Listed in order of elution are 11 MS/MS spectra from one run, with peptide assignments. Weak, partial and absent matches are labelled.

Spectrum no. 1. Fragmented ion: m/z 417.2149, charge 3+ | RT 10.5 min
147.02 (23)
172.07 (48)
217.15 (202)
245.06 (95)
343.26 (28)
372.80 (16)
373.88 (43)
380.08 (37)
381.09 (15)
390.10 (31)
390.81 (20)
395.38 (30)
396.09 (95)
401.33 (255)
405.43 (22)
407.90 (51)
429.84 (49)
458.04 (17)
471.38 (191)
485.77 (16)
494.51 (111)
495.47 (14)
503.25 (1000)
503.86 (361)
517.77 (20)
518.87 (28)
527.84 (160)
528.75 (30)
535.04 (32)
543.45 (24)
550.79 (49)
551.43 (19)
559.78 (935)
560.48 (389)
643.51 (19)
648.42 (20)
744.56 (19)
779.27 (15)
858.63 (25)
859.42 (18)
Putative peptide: MLM(+15.99)NTGDKPVK
ID confidence: 0.99
Precursor mass error: +1.8 ppm
Measured neutral mass: 1248.623 Da
Ion assignments:
147.02 (23) "y1"
172.07 (48) "y3(2+)"
217.15 (202) "a2"
245.06 (95) "b2"
343.26 (28) "y3"
372.80 (16) "none"
373.88 (43) "none"
380.08 (37) "none"
381.09 (15) "none"
390.10 (31) "b7(2+)"
390.81 (20) "none"
395.38 (30) "none"
396.09 (95) "none"
401.33 (255) "none"
405.43 (22) "none"
407.90 (51) "none"
429.84 (49) "y8(2+)"
458.04 (17) "none"
471.38 (191) "y4"
485.77 (16) "none"
494.51 (111) "none"
495.47 (14) "none"
503.25 (1000) "none"
503.86 (361) "none"
517.77 (20) "none"
518.87 (28) "none"
527.84 (160) "none"
528.75 (30) "none"
535.04 (32) "none"
543.45 (24) "b10-18(2+)"
550.79 (49) "y10-18(2+)"
551.43 (19) "none"
559.78 (935) "y10(2+)"
560.48 (389) "none"
643.51 (19) "y6"
648.42 (20) "none"
744.56 (19) "none"
779.27 (15) "none"
858.63 (25) "y8"
859.42 (18) "none"

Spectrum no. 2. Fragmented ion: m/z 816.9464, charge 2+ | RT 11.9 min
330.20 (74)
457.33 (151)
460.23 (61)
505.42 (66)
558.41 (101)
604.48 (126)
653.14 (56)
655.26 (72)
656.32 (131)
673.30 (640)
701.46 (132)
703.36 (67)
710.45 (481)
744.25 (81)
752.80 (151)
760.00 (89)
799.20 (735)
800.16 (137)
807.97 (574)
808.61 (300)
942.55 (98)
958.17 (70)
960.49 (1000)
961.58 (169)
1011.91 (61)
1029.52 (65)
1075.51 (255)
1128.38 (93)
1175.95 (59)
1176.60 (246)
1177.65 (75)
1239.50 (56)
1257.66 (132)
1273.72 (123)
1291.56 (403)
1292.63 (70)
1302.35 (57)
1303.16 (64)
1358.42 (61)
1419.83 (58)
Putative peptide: NVKDTN(+0.98)GTVVVETKK
ID confidence: 0.99
Precursor mass error: +3.2 ppm
Measured neutral mass: 1631.878 Da
Ion assignments:
330.20 (74) "none"
457.33 (151) "b4"
460.23 (61) "none"
505.42 (66) "y4"
558.41 (101) "b5"
604.48 (126) "y5"
653.14 (56) "none"
655.26 (72) "b6-18"
656.32 (131) "b6-17"
673.30 (640) "b6"
701.46 (132) "y13-18(2+)"
703.36 (67) "y6"
710.45 (481) "y13(2+)"
744.25 (81) "b14(2+)"
752.80 (151) "none"
760.00 (89) "y14(2+)"
799.20 (735) "none"
800.16 (137) "none"
807.97 (574) "parent-18(2+)"
808.61 (300) "none"
942.55 (98) "y9-18"
958.17 (70) "none"
960.49 (1000) "y9"
961.58 (169) "y9 13C"
1011.91 (61) "none"
1029.52 (65) "b10"
1075.51 (255) "y10"
1128.38 (93) "b11"
1175.95 (59) "none"
1176.60 (246) "y11"
1177.65 (75) "y11 13C"
1239.50 (56) "b12-18"
1257.66 (132) "b12"
1273.72 (123) "y12-18"
1291.56 (403) "y12"
1292.63 (70) "y12 13C"
1302.35 (57) "none"
1303.16 (64) "none"
1358.42 (61) "b13"
1419.83 (58) "y13"

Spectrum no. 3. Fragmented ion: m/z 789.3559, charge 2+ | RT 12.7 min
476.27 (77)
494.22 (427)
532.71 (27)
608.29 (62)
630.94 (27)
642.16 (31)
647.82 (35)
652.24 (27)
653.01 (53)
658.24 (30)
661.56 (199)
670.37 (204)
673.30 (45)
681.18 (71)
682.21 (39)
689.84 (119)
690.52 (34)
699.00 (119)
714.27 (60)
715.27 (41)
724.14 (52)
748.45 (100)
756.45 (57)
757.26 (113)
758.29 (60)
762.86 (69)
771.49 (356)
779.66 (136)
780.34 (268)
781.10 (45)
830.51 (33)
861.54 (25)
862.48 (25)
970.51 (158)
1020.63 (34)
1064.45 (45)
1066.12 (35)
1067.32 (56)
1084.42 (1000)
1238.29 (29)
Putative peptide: ITGM(+15.99)TGHQQNPGTGY
ID confidence: 0.99
Precursor mass error: +2.1 ppm
Measured neutral mass: 1576.697 Da
Ion assignments:
476.27 (77) "y5-18"
494.22 (427) "y5"
532.71 (27) "none"
608.29 (62) "y6"
630.94 (27) "none"
642.16 (31) "none"
647.82 (35) "none"
652.24 (27) "none"
653.01 (53) "none"
658.24 (30) "none"
661.56 (199) "none"
670.37 (204) "b13(2+)"
673.30 (45) "none"
681.18 (71) "none"
682.21 (39) "none"
689.84 (119) "b14-18(2+)"
690.52 (34) "none"
699.00 (119) "b14(2+)"
714.27 (60) "b7"
715.27 (41) "none"
724.14 (52) "none"
748.45 (100) "none"
756.45 (57) "none"
757.26 (113) "none"
758.29 (60) "none"
762.86 (69) "none"
771.49 (356) "none"
779.66 (136) "none"
780.34 (268) "parent-18(2+)"
781.10 (45) "none"
830.51 (33) "none"
861.54 (25) "none"
862.48 (25) "none"
970.51 (158) "b9"
1020.63 (34) "none"
1064.45 (45) "none"
1066.12 (35) "none"
1067.32 (56) "b10-17"
1084.42 (1000) "b10"
1238.29 (29) "none"

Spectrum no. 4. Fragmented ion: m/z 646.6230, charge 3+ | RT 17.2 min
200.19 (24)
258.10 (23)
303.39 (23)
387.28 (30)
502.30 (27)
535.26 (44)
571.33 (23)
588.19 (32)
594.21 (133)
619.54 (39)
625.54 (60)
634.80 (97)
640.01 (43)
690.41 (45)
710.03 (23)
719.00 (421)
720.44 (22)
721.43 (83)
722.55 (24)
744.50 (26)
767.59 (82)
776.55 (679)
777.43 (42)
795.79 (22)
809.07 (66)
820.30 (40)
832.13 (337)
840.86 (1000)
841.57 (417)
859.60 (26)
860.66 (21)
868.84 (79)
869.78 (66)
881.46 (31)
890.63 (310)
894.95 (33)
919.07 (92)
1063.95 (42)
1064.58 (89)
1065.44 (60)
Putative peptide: TGVEDGTFM(+15.99)SGSSAYEKR
ID confidence: 0.99
Precursor mass error: -0.1 ppm
Measured neutral mass: 1936.847 Da
Ion assignments:
200.19 (24) "none"
258.10 (23) "b3"
303.39 (23) "y2"
387.28 (30) "b4"
502.30 (27) "b5"
535.26 (44) "none"
571.33 (23) "none"
588.19 (32) "none"
594.21 (133) "y16(3+)"
619.54 (39) "none"
625.54 (60) "none"
634.80 (97) "none"
640.01 (43) "y11(2+)"
690.41 (45) "y12(2+)"
710.03 (23) "none"
719.00 (421) "y13(2+)"
720.44 (22) "none"
721.43 (83) "none"
722.55 (24) "none"
744.50 (26) "none"
767.59 (82) "y14-18(2+)"
776.55 (679) "y14(2+)"
777.43 (42) "none"
795.79 (22) "none"
809.07 (66) "none"
820.30 (40) "none"
832.13 (337) "y15-18(2+)"
840.86 (1000) "y15(2+)"
841.57 (417) "none"
859.60 (26) "none"
860.66 (21) "none"
868.84 (79) "none"
869.78 (66) "none"
881.46 (31) "y16-18(2+)"
890.63 (310) "y16(2+)"
894.95 (33) "none"
919.07 (92) "y17(2+)"
1063.95 (42) "none"
1064.58 (89) "none"
1065.44 (60) "none"

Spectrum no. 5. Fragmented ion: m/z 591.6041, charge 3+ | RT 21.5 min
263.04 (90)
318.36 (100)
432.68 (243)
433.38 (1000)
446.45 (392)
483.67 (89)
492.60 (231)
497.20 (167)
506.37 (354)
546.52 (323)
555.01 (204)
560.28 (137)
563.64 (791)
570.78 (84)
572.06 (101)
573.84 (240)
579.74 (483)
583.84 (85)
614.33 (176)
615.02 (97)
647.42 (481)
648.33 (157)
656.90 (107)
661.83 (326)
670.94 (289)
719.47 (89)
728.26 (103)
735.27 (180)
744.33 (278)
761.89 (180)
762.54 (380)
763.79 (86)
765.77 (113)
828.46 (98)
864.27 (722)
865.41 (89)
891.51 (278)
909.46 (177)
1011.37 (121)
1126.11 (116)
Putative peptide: VKDGGDYEFDTIN(+0.98)GNK
ID confidence: 0.95
Precursor mass error: +0.2 ppm
Measured neutral mass: 1771.790 Da
Ion assignments:
263.04 (90) "none"
318.36 (100) "y3"
432.68 (243) "b8(2+)"
433.38 (1000) "y4"
446.45 (392) "y8-18(2+)"
483.67 (89) "none"
492.60 (231) "none"
497.20 (167) "b9-18(2+)"
506.37 (354) "b9(2+)"
546.52 (323) "y5"
555.01 (204) "none"
560.28 (137) "none"
563.64 (791) "b10(2+)"
570.78 (84) "none"
572.06 (101) "none"
573.84 (240) "none"
579.74 (483) "none"
583.84 (85) "none"
614.33 (176) "b11(2+)"
615.02 (97) "none"
647.42 (481) "y6"
648.33 (157) "y6 13C"
656.90 (107) "none"
661.83 (326) "b12-18(2+)"
670.94 (289) "b12(2+)"
719.47 (89) "b13-18(2+)"
728.26 (103) "b13(2+)"
735.27 (180) "b7"
744.33 (278) "y7-18"
761.89 (180) "none"
762.54 (380) "y7"
763.79 (86) "none"
765.77 (113) "none"
828.46 (98) "y15-18(2+)"
864.27 (722) "b8"
865.41 (89) "b8 13C"
891.51 (278) "none"
909.46 (177) "y8"
1011.37 (121) "b9"
1126.11 (116) "none"

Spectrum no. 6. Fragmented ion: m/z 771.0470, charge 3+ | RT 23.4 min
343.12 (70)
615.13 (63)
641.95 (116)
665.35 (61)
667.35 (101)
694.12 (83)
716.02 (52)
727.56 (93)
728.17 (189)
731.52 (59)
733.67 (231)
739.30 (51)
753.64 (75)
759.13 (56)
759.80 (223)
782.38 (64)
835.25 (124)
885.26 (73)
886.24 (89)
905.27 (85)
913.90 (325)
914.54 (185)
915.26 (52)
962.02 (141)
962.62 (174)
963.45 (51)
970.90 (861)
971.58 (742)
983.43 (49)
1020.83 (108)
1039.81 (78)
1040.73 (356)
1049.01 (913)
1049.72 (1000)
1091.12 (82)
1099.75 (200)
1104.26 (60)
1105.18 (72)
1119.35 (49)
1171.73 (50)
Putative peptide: ITGVNGTDVTAYHSIN(+0.98)NAATYK
ID confidence: 0.80
Runners-up: ITGVNGTDVTAYHSINN(+0.98)AATYK 0.15
Too few site-determining ions to place the modification firmly.
Measured neutral mass: 2310.119 Da
Ion assignments for the leading candidate:
343.12 (70) "none"
615.13 (63) "none"
641.95 (116) "y11(2+)"
665.35 (61) "b13(2+)"
667.35 (101) "y6"
694.12 (83) "none"
716.02 (52) "none"
727.56 (93) "none"
728.17 (189) "y13(2+)"
731.52 (59) "none"
733.67 (231) "y21(3+)"
739.30 (51) "none"
753.64 (75) "none"
759.13 (56) "none"
759.80 (223) "none"
782.38 (64) "y7"
835.25 (124) "y15(2+)"
885.26 (73) "none"
886.24 (89) "none"
905.27 (85) "y17-18(2+) or y17-17(2+)"
913.90 (325) "y17(2+)"
914.54 (185) "none"
915.26 (52) "none"
962.02 (141) "y18-18(2+)"
962.62 (174) "none"
963.45 (51) "none"
970.90 (861) "y18(2+)"
971.58 (742) "none"
983.43 (49) "none"
1020.83 (108) "y19(2+)"
1039.81 (78) "none"
1040.73 (356) "none"
1049.01 (913) "y20(2+)"
1049.72 (1000) "none"
1091.12 (82) "none"
1099.75 (200) "y21(2+)"
1104.26 (60) "none"
1105.18 (72) "none"
1119.35 (49) "y10"
1171.73 (50) "none"

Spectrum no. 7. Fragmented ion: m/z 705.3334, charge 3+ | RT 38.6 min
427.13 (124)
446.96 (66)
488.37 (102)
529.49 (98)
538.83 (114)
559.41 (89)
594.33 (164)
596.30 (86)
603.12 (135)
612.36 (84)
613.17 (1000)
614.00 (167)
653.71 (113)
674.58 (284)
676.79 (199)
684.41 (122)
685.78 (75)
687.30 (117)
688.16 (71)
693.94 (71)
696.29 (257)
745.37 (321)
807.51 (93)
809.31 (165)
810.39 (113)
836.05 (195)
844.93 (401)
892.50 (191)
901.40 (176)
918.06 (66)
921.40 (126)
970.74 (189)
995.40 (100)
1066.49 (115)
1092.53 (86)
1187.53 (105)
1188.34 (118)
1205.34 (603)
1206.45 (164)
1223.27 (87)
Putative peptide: FGLGWDSVSDEAYENLGVR
ID confidence: 0.60
Measured neutral mass: 2112.978 Da
Ion assignments:
427.13 (124) "y4-17"
446.96 (66) "none"
488.37 (102) "none"
529.49 (98) "none"
538.83 (114) "none"
559.41 (89) "none"
594.33 (164) "none"
596.30 (86) "none"
603.12 (135) "none"
612.36 (84) "none"
613.17 (1000) "none"
614.00 (167) "none"
653.71 (113) "none"
674.58 (284) "none"
676.79 (199) "y12(2+)"
684.41 (122) "none"
685.78 (75) "none"
687.30 (117) "y6"
688.16 (71) "none"
693.94 (71) "none"
696.29 (257) "none"
745.37 (321) "b7-18"
807.51 (93) "none"
809.31 (165) "none"
810.39 (113) "none"
836.05 (195) "b15(2+)"
844.93 (401) "none"
892.50 (191) "b16(2+)"
901.40 (176) "none"
918.06 (66) "none"
921.40 (126) "y8"
970.74 (189) "b18(2+)"
995.40 (100) "none"
1066.49 (115) "none"
1092.53 (86) "none"
1187.53 (105) "none"
1188.34 (118) "none"
1205.34 (603) "none"
1206.45 (164) "none"
1223.27 (87) "none"

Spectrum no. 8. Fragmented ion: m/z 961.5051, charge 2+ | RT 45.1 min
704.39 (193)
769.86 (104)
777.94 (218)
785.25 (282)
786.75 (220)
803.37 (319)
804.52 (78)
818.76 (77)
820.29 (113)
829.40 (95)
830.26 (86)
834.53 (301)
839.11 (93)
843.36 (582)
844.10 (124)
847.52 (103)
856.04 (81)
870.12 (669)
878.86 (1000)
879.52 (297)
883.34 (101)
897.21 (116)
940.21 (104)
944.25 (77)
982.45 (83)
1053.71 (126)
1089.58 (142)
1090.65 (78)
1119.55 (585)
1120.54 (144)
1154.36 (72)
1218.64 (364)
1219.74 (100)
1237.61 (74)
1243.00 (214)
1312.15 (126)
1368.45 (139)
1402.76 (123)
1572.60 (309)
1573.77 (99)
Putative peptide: GDFTVAIVPQSDKDVLAF
ID confidence: 0.90
Precursor mass error: +6.4 ppm
Measured neutral mass: 1920.996 Da
Ion assignments:
704.39 (193) "b7"
769.86 (104) "none"
777.94 (218) "none"
785.25 (282) "none"
786.75 (220) "none"
803.37 (319) "b8"
804.52 (78) "b8 13C"
818.76 (77) "none"
820.29 (113) "none"
829.40 (95) "none"
830.26 (86) "none"
834.53 (301) "none"
839.11 (93) "none"
843.36 (582) "b16(2+)"
844.10 (124) "none"
847.52 (103) "none"
856.04 (81) "none"
870.12 (669) "none"
878.86 (1000) "b17(2+)"
879.52 (297) "none"
883.34 (101) "none"
897.21 (116) "none"
940.21 (104) "none"
944.25 (77) "none"
982.45 (83) "none"
1053.71 (126) "none"
1089.58 (142) "none"
1090.65 (78) "none"
1119.55 (585) "y10"
1120.54 (144) "y10 13C"
1154.36 (72) "none"
1218.64 (364) "y11"
1219.74 (100) "y11 13C"
1237.61 (74) "none"
1243.00 (214) "none"
1312.15 (126) "none"
1368.45 (139) "none"
1402.76 (123) "y13"
1572.60 (309) "none"
1573.77 (99) "none"

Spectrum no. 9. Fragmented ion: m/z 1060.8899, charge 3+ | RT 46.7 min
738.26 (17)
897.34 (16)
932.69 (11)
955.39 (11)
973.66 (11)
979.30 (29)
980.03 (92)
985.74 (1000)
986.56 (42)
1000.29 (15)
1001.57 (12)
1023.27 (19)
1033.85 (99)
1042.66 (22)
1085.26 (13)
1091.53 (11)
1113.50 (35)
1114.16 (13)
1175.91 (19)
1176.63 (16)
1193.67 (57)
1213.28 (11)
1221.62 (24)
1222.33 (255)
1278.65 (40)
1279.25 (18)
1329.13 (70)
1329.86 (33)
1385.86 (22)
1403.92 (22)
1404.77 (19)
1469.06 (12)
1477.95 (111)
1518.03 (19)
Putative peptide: LLPSLTLGC(+57.02)GSW(+31.99)AGNAISHNVGIDELVNIK
ID confidence: 0.85
Precursor mass error: +6.1 ppm
Measured neutral mass: 3179.648 Da
Ion assignments:
738.26 (17) "none"
897.34 (16) "none"
932.69 (11) "none"
955.39 (11) "none"
973.66 (11) "none"
979.30 (29) "none"
980.03 (92) "none"
985.74 (1000) "y28(3+)"
986.56 (42) "none"
1000.29 (15) "none"
1001.57 (12) "none"
1023.27 (19) "none"
1033.85 (99) "none"
1042.66 (22) "none"
1085.26 (13) "none"
1091.53 (11) "none"
1113.50 (35) "y21(2+)"
1114.16 (13) "none"
1175.91 (19) "none"
1176.63 (16) "none"
1193.67 (57) "y22(2+)"
1213.28 (11) "none"
1221.62 (24) "none"
1222.33 (255) "y23(2+)"
1278.65 (40) "y24(2+)"
1279.25 (18) "none"
1329.13 (70) "y25(2+)"
1329.86 (33) "none"
1385.86 (22) "y26(2+)"
1403.92 (22) "none"
1404.77 (19) "none"
1469.06 (12) "none"
1477.95 (111) "y28(2+)"
1518.03 (19) "none"

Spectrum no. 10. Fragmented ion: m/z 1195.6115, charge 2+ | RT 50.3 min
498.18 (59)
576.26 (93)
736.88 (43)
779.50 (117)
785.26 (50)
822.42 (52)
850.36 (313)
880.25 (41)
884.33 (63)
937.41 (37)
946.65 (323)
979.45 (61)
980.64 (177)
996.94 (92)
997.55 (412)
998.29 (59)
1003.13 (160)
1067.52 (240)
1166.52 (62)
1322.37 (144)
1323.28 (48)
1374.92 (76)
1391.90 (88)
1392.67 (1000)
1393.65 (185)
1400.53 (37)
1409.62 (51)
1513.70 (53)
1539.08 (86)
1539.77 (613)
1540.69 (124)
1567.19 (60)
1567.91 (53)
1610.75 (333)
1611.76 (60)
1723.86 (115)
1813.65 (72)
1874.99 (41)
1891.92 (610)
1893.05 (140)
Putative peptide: ADVVLPALAFPEVSGTFVNTEGR picked at isotope +1
ID confidence: 0.90
Measured neutral mass: 2389.208 Da (M+1 peak)
Ion assignments:
498.18 (59) "b5"
576.26 (93) "y5"
736.88 (43) "none"
779.50 (117) "b8"
785.26 (50) "none"
822.42 (52) "y7"
850.36 (313) "b9"
880.25 (41) "none"
884.33 (63) "none"
937.41 (37) "y18-18(2+)"
946.65 (323) "y18(2+)"
979.45 (61) "b10-18"
980.64 (177) "y9"
996.94 (92) "none"
997.55 (412) "b10"
998.29 (59) "none"
1003.13 (160) "y19(2+)"
1067.52 (240) "y10"
1166.52 (62) "y11"
1322.37 (144) "none"
1323.28 (48) "none"
1374.92 (76) "none"
1391.90 (88) "none"
1392.67 (1000) "y13"
1393.65 (185) "y13 13C"
1400.53 (37) "none"
1409.62 (51) "b14"
1513.70 (53) "none"
1539.08 (86) "none"
1539.77 (613) "y14"
1540.69 (124) "y14 13C"
1567.19 (60) "none"
1567.91 (53) "b16"
1610.75 (333) "y15"
1611.76 (60) "y15 13C"
1723.86 (115) "y16"
1813.65 (72) "none"
1874.99 (41) "y18-17"
1891.92 (610) "y18"
1893.05 (140) "y18 13C"

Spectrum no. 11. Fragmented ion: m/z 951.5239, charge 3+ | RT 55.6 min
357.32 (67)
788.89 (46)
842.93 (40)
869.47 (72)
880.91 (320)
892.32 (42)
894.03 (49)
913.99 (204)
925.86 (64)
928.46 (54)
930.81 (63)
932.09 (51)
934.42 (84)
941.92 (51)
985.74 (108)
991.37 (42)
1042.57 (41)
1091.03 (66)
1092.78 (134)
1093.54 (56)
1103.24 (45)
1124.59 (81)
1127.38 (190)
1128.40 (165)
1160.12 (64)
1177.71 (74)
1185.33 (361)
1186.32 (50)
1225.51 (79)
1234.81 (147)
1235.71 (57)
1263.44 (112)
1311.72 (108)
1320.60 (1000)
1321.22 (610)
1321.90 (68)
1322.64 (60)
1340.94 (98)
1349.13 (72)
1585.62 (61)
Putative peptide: IVN(+0.98)GVNATLDAVVAPVKEASDTLQDLAK
ID confidence: 0.40
Runners-up: IVNGVNATLDAVVAPVKEASDTLQDLAK picked at isotope +1 0.30
The extra dalton could be deamidation or an isotope peak.
Measured neutral mass: 2851.550 Da
Ion assignments for the leading candidate:
357.32 (67) "none"
788.89 (46) "none"
842.93 (40) "y16(2+)"
869.47 (72) "none"
880.91 (320) "y26(3+)"
892.32 (42) "none"
894.03 (49) "none"
913.99 (204) "y27(3+)"
925.86 (64) "none"
928.46 (54) "none"
930.81 (63) "none"
932.09 (51) "b19(2+)"
934.42 (84) "none"
941.92 (51) "none"
985.74 (108) "y19(2+)"
991.37 (42) "none"
1042.57 (41) "none"
1091.03 (66) "none"
1092.78 (134) "y21(2+)"
1093.54 (56) "none"
1103.24 (45) "none"
1124.59 (81) "none"
1127.38 (190) "none"
1128.40 (165) "none"
1160.12 (64) "none"
1177.71 (74) "none"
1185.33 (361) "y23(2+)"
1186.32 (50) "none"
1225.51 (79) "none"
1234.81 (147) "y24(2+)"
1235.71 (57) "none"
1263.44 (112) "y25(2+)"
1311.72 (108) "y26-18(2+)"
1320.60 (1000) "y26(2+)"
1321.22 (610) "none"
1321.90 (68) "none"
1322.64 (60) "none"
1340.94 (98) "none"
1349.13 (72) "none"
1585.62 (61) "none"

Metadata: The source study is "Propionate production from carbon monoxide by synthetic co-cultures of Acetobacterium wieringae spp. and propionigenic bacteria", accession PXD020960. Organisms in this study: Acetobacterium wieringae and Anaerotignum neopropionicum DSM 3847. Sample details: strain: Acetobacterium wieringae strain JM + Anaerotignum neopropionicum DSM 3847; material: cell pellet; treatment: carbon monoxide with 20 mM acetate; medium: basal medium with 1 mM formate, 0.1 g/L yeast extract, 20 mM acetate, CO/N2/CO2 (50:30:20) headspace; time: day 4; extract: SDS lysate, in-gel trypsin digest; fraction: gel slice 1. The protease here was trypsin. Acquisition: CID on LTQ Orbitrap. Expect fragment mass errors of up to 0.5 m/z.